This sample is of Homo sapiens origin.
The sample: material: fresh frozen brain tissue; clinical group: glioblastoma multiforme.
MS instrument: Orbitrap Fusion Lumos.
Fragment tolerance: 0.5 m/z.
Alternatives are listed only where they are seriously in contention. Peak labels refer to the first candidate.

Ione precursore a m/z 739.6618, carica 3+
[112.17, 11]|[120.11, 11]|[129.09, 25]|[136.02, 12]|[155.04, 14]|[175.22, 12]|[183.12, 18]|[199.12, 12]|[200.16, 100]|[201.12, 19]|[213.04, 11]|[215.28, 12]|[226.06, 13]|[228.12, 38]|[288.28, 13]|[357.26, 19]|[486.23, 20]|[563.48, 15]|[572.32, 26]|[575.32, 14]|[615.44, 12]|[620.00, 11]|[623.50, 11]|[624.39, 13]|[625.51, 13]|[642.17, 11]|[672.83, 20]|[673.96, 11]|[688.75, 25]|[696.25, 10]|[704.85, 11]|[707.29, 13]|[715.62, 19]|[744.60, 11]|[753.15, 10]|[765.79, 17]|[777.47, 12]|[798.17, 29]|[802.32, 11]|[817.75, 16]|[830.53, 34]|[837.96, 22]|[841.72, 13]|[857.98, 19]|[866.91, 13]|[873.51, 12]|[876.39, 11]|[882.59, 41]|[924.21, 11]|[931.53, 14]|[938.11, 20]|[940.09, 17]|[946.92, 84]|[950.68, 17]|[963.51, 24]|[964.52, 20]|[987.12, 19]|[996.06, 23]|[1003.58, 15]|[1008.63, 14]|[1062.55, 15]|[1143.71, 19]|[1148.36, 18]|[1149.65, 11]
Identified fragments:
175.22: y(1)+ +R
288.28: y(2)+ +L
802.32: y(13)++
228.12: b(2)+ +NL
777.47: y(6)-H3PO4+
963.51: y(8)-H3PO4+
946.92: y(16)-H3PO4++
200.16: a(2)+
357.26: b(3)+ or y(3)-H3PO4+
486.23: b(4)+ or y(4)-H3PO4+
753.15: y(13)-H3PO4++ or b(13)++
817.75: b(14)++ or y(14)-H3PO4++
707.29: prec-H3PO4+++
136.02: immonium Y
Proposed sequence: NLEEEENLGKGEYQES(+79.97)LR (confidence 99%)
PTMs: phosphorylation on S16
Precursor mass error: +0.1 ppm
Source protein: Nestin (NES, P48681)
Taxon: Homo sapiens
Precursor neutral mass: 2215.964 Da
Order not fixed by the main ion series: N1-L2, E6-S16